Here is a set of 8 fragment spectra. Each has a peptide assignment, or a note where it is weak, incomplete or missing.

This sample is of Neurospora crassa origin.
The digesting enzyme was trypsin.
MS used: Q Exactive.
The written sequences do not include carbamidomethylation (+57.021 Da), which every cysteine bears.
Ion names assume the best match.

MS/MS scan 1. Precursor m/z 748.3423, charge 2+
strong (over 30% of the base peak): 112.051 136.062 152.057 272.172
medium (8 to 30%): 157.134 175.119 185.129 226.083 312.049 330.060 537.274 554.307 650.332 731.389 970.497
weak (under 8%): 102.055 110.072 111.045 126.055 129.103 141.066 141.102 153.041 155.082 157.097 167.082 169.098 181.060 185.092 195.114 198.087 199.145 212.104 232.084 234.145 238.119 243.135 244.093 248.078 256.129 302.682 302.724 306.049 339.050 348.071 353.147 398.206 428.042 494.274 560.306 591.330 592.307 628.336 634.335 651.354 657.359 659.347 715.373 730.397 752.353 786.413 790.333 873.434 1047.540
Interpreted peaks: immonium E 102.055 | a2+ 157.134 | y1+ 175.119 | b2+ 185.129 | internal PSA-H2O 238.119 | internal PSA 256.129 | y2+ 272.172 | y6-H3PO4+ 628.336 | y7-H3PO4+ 715.373 | b8-H2O+ 752.353 | y8-H3PO4+ 786.413 | y9-H3PO4+ 873.434 | y10-H3PO4+ 970.497
Proposed sequence: ALENPSASTTAT[+79.9663]PR (0.65) / ALENPSAS[+79.9663]TTATPR (0.15) / ALENPSAST[+79.9663]TATPR (0.10) / ALENPSASTT[+79.9663]ATPR (0.10)
Positional isomers that this scan does not fully resolve.

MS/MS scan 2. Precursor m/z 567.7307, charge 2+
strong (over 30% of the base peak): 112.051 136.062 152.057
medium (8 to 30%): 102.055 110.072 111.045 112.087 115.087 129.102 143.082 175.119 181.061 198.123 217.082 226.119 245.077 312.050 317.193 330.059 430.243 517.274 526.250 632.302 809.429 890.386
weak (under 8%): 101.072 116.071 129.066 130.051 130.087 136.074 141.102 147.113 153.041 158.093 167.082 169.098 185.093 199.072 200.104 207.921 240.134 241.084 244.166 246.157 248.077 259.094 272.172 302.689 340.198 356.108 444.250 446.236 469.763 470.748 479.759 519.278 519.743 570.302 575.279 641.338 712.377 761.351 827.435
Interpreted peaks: immonium Q 101.072 | a1+ 102.055 | immonium R-NH3 112.087 | y1-NH3+ 158.093 | y1+ 175.119 | a2+ 217.082 | b2+ 245.077 | y4-NH3++ 259.094 | b3-H2O+ 356.108 | y6+ 761.351 | y7+ 890.386
Proposed sequence: EDEQVDDER (0.90)
Calculated monoisotopic mass: 1133.4473 Da | Precursor error: -0.4 ppm | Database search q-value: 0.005 | Residues the ladder does not order: E1-D2, Q4-E8

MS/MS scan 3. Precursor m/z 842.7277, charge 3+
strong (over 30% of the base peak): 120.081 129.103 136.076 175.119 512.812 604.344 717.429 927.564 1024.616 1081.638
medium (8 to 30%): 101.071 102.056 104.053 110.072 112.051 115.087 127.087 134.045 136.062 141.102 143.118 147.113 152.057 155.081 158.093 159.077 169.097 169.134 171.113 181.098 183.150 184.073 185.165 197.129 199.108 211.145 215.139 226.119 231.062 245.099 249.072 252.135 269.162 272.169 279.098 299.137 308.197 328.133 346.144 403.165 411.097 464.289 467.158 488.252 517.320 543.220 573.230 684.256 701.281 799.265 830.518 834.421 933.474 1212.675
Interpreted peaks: immonium Q 101.071 | immonium M 104.053 | y1-NH3+ 158.093 | b2+ 159.077 | y1+ 175.119 | internal GPP 252.135 | internal PPL 308.197 | internal PM[+15.9949]T-H2O 328.133 | internal PM[+15.9949]T 346.144 | internal PM[+15.9949]TG 403.165 | y9++ 464.289 | y10++ 512.812 | b7-H3PO4+ 573.230 | y6+ 604.344 | b8-H3PO4+ 701.281 | y7+ 717.429 | b8+ 799.265 | y8+ 830.518 | y9+ 927.564 | y10+ 1024.616 | y11+ 1081.638 | y12+ 1212.675
Proposed sequence: TGS[+79.9663]SSGNQPM[+15.9949]TGLMGPPLLSASALR (0.35) / TGSSS[+79.9663]GNQPM[+15.9949]TGLMGPPLLSASALR (0.25) / TGSS[+79.9663]SGNQPM[+15.9949]TGLMGPPLLSASALR (0.25)
Positional isomers that this scan does not fully resolve.

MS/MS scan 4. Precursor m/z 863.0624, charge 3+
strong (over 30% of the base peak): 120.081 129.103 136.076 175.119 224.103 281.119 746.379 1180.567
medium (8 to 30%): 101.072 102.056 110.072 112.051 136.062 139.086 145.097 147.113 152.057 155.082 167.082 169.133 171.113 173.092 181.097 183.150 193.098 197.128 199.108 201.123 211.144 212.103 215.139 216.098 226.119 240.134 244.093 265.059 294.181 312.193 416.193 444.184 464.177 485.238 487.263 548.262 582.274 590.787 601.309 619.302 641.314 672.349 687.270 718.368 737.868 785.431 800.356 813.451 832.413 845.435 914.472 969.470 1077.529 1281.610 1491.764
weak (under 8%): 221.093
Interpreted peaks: immonium Q 101.072 | immonium H 110.072 | immonium Y 136.076 | internal PG 155.082 | b2-H3PO4+ 167.082 | internal VA 171.113 | y1+ 175.119 | internal PT-H2O 181.097 | internal IP-CO 183.150 | internal GY-CO 193.098 | internal IT-H2O 197.128 | internal PT 199.108 | internal IP 211.144 | internal PN 212.103 | internal IT 215.139 | internal QD-CO 216.098 | internal GY 221.093 | b3-H3PO4+ 224.103 | internal QD 244.093 | b2+ 265.059 | internal IPT-H2O 294.181 | internal IPT 312.193 | b5-H3PO4+ 444.184 | internal GYQD 464.177 | y8++ 485.238 | y4+ 548.262 | y10-NH3++ 582.274 | y10++ 590.787 | y5+ 619.302 | y11++ 641.314 | b7-H3PO4+ 687.270 | y6+ 718.368 | y13-NH3++ 737.868 | y13++ 746.379 | b8-H3PO4+ 800.356 | y7+ 832.413 | y15++ 845.435 | y8+ 969.470 | y10+ 1180.567 | y11+ 1281.610 | y13+ 1491.764
Proposed sequence: S[+79.9663]PGGYQDIPTPITPNHNVAMNQR (0.99)
Calculated monoisotopic mass: 2586.1686 Da | Precursor error: -1.3 ppm | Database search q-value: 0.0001 | Residues the ladder does not order: S1-P2, G3-I8, P9-T10, P11-I12, P14-N15, M20-Q22

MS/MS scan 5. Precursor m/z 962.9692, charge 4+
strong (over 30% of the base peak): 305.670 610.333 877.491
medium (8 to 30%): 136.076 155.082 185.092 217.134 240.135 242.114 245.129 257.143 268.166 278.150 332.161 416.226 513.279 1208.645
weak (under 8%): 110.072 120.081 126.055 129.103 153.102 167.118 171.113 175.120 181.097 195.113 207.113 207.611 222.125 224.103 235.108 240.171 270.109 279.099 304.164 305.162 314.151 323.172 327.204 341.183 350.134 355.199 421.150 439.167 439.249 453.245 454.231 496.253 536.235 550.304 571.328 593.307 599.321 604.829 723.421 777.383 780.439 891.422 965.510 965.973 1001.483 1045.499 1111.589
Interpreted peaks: immonium H 110.072 | immonium F 120.081 | immonium Y 136.076 | internal PG 155.082 | internal PP-CO 167.118 | internal AV 171.113 | y1+ 175.120 | internal SP 185.092 | internal PP 195.113 | internal AY-CO 207.113 | internal PF-CO 217.134 | internal SPG-H2O 224.103 | internal AY 235.108 | b2-H2O+ 240.135 | internal SPG 242.114 | internal PF 245.129 | y5++ 257.143 | internal PGL 268.166 | internal YD 279.099 | y6++ 305.670 | internal PFS-H2O 314.151 | internal PFS 332.161 | b3-H3PO4+ 341.183 | internal AYD 350.134 | internal SPGL 355.199 | y4+ 416.226 | b3-H2O+ 421.150 | y9++ 439.249 | y5-NH3+ 496.253 | y5+ 513.279 | internal PPPED 536.235 | y6-NH3+ 593.307 | internal PFSPGL 599.321 | y12++ 604.829 | y6+ 610.333 | y7+ 723.421 | y8+ 780.439 | y9+ 877.491 | b19++ 1045.499 | y11+ 1111.589 | y12+ 1208.645
Proposed sequence: EKT[+79.9663]PPPEDAAVNPLHQTLAYDATTPFSPGLPPPSGR (0.85)
Calculated monoisotopic mass: 3847.8458 Da | Precursor error: +0.5 ppm | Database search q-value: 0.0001 | Residues the ladder does not order: E1-A19, Y20-T24, F26-S27, P33-G35

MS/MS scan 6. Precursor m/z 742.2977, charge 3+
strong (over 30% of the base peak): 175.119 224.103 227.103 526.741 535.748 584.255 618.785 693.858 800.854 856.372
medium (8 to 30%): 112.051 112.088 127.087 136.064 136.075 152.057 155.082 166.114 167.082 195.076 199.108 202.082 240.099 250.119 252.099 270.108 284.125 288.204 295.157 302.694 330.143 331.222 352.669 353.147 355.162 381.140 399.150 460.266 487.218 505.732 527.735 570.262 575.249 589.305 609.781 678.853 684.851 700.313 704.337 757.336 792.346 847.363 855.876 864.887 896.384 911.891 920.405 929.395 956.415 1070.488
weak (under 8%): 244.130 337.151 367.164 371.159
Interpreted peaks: immonium R-NH3 112.088 | internal GP-CO 127.087 | immonium Y 136.075 | internal GP 155.082 | y2++ 166.114 | y1+ 175.119 | internal PE-CO 199.108 | internal SN 202.082 | internal PE 227.103 | b3-H2O+ 252.099 | b3+ 270.108 | internal GPE 284.125 | y4++ 295.157 | internal QSN 330.143 | y2+ 331.222 | internal PEQ-H2O 337.151 | y5++ 352.669 | internal PEQ 355.162 | internal PPGD 367.164 | a4+ 371.159 | b4-H2O+ 381.140 | b4+ 399.150 | y3+ 460.266 | y8++ 487.218 | y9-H2O++ 526.741 | y9++ 535.748 | y10-H3PO4++ 570.262 | y4+ 589.305 | y11-H3PO4++ 618.785 | y12-H3PO4++ 700.313 | y5+ 704.337 | y13-H3PO4++ 757.336 | y14-H3PO4++ 800.854 | y15-H3PO4++ 864.887 | y16-H3PO4++ 929.395 | y8-NH3+ 956.415 | y9+ 1070.488
Proposed sequence: DGPEQSNYPS[+79.9663]PPGDDEERR (0.99)
Calculated monoisotopic mass: 2223.8706 Da | Precursor error: +0.3 ppm | Residues the ladder does not order: D1-P3, Q5-S10, P12-D14

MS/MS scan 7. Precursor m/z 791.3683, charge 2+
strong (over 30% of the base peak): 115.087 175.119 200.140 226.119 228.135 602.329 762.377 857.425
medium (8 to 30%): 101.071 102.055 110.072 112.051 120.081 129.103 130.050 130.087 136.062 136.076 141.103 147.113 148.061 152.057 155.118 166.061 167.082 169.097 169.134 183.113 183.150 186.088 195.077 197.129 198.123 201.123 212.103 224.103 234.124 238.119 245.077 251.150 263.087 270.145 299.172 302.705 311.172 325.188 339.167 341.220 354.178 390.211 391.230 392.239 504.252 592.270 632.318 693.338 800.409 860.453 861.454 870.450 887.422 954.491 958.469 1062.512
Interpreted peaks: y1+ 175.119 | a2+ 200.140 | b2+ 228.135 | b3+ 299.172 | y6+ 602.329 | y9-H3PO4+ 887.422 | y10-H3PO4+ 958.469
Proposed sequence: NLANLAS[+79.9663]DTPATTGR (0.80) / NLANLASDT[+79.9663]PATTGR (0.10)
Positional isomers that this scan does not fully resolve.

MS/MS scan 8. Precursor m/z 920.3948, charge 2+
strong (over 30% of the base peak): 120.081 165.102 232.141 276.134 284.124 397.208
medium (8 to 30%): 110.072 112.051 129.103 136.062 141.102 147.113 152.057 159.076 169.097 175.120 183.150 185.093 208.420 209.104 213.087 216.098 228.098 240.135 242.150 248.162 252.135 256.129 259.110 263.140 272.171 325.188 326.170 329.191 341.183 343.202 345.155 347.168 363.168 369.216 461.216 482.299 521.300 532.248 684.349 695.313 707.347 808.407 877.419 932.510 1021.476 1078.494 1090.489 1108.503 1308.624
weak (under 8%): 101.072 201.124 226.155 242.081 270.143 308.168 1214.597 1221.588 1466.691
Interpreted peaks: immonium Q 101.072 | immonium F 120.081 | y1+ 175.120 | y2+ 232.141 | b2-NH3+ 259.110 | b2+ 276.134 | b3-H2O+ 345.155 | y3+ 347.168 | b3+ 363.168 | y4+ 461.216 | y5+ 532.248 | y6+ 695.313 | y7+ 808.407 | y8-H3PO4+ 877.419 | y10-H3PO4+ 1021.476 | y11-H3PO4+ 1108.503 | y12-H3PO4+ 1221.588 | y13-H3PO4+ 1308.624 | y15-H3PO4+ 1466.691
Proposed sequence: FQSASISGSS[+79.9663]IYANDGR (0.80) / FQSASISGS[+79.9663]SIYANDGR (0.15)
Positional isomers that this scan does not fully resolve.